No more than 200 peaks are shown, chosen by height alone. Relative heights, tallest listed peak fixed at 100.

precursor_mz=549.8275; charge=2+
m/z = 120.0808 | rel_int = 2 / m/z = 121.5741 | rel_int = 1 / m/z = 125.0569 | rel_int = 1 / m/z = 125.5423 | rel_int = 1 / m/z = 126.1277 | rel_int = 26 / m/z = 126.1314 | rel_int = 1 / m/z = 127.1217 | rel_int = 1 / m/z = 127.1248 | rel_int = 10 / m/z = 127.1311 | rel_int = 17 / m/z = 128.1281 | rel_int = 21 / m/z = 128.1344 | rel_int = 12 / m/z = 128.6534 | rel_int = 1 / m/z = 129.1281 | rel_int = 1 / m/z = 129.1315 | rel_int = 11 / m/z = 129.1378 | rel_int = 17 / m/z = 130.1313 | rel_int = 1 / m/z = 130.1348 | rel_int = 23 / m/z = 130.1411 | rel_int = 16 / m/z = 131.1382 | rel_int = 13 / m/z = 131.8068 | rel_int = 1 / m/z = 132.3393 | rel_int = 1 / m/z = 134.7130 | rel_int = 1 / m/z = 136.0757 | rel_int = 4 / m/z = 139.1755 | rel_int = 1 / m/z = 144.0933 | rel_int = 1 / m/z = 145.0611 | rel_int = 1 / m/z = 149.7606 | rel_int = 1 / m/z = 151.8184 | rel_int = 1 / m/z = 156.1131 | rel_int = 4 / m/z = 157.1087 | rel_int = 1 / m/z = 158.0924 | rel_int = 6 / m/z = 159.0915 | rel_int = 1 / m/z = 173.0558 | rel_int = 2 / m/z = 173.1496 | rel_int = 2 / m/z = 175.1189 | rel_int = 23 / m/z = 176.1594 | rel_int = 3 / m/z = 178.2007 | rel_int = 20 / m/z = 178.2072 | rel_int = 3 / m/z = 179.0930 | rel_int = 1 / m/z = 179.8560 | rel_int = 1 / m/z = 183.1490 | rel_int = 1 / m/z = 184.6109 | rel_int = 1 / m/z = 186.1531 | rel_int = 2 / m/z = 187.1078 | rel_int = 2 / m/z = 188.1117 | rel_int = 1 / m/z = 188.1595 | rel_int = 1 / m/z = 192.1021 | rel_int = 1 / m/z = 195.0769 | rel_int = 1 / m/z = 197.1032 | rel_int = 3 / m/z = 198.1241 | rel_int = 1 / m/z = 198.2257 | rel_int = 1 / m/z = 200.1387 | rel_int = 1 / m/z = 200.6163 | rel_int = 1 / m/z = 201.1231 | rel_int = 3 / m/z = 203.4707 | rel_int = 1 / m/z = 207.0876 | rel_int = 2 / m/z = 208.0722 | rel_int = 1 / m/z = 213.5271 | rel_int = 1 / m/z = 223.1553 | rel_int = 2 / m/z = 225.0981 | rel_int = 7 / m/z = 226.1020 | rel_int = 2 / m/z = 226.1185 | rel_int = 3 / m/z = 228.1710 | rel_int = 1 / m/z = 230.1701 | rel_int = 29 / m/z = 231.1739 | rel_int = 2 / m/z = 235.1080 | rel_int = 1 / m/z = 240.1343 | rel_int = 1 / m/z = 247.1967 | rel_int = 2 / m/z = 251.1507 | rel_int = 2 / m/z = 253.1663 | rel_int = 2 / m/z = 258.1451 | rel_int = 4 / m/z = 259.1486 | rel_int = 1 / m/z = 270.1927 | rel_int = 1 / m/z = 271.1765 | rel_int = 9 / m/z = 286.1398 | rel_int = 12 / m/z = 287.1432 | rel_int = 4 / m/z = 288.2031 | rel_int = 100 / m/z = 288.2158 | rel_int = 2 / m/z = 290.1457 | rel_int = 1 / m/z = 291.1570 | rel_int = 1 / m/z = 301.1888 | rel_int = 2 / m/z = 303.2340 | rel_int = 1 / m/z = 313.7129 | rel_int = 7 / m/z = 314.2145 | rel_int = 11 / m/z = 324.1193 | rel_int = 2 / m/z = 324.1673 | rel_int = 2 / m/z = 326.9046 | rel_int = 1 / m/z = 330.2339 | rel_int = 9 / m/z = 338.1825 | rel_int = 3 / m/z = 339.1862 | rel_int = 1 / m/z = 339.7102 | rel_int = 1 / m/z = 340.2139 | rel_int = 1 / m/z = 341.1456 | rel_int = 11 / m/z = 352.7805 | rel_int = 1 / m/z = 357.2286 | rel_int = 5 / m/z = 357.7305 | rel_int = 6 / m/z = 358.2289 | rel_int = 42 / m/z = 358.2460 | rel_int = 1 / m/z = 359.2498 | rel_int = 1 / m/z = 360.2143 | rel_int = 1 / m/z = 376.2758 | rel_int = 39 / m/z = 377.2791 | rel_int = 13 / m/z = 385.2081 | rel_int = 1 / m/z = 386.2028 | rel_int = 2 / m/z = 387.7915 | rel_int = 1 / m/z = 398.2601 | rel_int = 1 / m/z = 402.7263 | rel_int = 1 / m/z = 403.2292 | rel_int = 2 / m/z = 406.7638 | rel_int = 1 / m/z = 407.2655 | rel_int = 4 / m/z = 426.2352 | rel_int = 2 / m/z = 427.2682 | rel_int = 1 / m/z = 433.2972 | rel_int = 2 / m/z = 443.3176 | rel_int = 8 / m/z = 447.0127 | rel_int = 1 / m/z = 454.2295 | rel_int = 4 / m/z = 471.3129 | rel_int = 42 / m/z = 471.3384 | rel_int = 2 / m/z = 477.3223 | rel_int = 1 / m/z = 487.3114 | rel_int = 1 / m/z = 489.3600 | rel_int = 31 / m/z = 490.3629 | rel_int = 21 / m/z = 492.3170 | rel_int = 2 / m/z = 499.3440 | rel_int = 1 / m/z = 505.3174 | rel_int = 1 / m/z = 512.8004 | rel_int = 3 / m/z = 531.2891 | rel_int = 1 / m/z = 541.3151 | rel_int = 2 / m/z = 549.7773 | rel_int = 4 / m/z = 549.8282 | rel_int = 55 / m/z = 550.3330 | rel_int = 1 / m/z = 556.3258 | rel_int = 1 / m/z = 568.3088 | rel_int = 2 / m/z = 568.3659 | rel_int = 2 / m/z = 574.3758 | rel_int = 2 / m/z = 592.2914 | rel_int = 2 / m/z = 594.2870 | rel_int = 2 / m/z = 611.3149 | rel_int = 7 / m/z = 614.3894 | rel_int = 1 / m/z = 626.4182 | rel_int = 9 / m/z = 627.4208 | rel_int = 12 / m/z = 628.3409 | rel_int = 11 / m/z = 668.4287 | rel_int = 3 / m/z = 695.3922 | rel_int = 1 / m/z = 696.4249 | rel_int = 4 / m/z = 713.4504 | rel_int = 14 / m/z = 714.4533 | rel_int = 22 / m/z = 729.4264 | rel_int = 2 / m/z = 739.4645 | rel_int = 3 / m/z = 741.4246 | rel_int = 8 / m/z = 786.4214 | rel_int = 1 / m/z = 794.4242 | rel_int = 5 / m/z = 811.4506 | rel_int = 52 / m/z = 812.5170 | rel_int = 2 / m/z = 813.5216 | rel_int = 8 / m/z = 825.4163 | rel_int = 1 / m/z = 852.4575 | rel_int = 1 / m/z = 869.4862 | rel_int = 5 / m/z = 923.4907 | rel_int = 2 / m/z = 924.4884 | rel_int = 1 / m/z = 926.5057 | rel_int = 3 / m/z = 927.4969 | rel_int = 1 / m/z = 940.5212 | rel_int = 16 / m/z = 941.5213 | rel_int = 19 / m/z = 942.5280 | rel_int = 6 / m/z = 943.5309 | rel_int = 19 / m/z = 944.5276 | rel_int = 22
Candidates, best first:
- (tmt)-QLPQDLR (0.99)
Mods: a TMT 6/10/11-plex tag on the N-terminus
Monoisotopic mass: 1097.6396 Da
Precursor mass error: +0.8 ppm
Intensity explained: 56%
Bonds covered: 6 of 6
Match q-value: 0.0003
Source protein: Enoyl-CoA hydratase domain-containing protein 3, mitochondrial (Echdc3, Q9D7J9)
Precursor neutral mass: 1097.640 Da
Residues the ladder does not order: none
Ion assignments: {"126.13": "reporter ion", "126.13": "reporter ion", "127.12": "reporter ion", "127.12": "reporter ion", "127.13": "reporter ion", "128.13": "reporter ion", "128.13": "reporter ion", "129.13": "reporter ion", "129.13": "reporter ion", "129.14": "reporter ion", "130.13": "reporter ion", "130.13": "reporter ion", "130.14": "reporter ion", "131.14": "reporter ion", "157.11": "y1-H2O", "158.09": "y1-NH3", "175.12": "y1", "198.12": "internal PQ-CO", "226.12": "internal PQ", "230.17": "cleaved tag", "231.17": "cleaved tag M+1", "270.19": "y2-H2O", "271.18": "y2-NH3", "288.20": "y2", "330.23": "a1", "341.15": "internal PQD", "358.23": "b1", "386.20": "y3-NH3", "403.23": "y3", "443.32": "a2", "454.23": "internal LPQD", "471.31": "b2", "531.29": "y4", "541.32": "parent-NH3²⁺", "549.83": "parent²⁺", "550.33": "parent²⁺ M+1", "568.37": "b3", "611.31": "y5-NH3", "628.34": "y5", "668.43": "a4", "696.42": "b4", "741.42": "y6", "794.42": "b5-NH3", "811.45": "b5"}

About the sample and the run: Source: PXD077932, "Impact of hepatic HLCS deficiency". The sample was sourced from Mus musculus. Conditions of this sample: run type: fraction series; material: liver; genotype: Hlcs floxed; time: 24 h fasted; tmt mix: eGFP-injected control and iCre-injected Hlcs liver knockout; fraction: 16. Digestion: trypsin. Fragmentation: HCD; instrument: Orbitrap Fusion Lumos.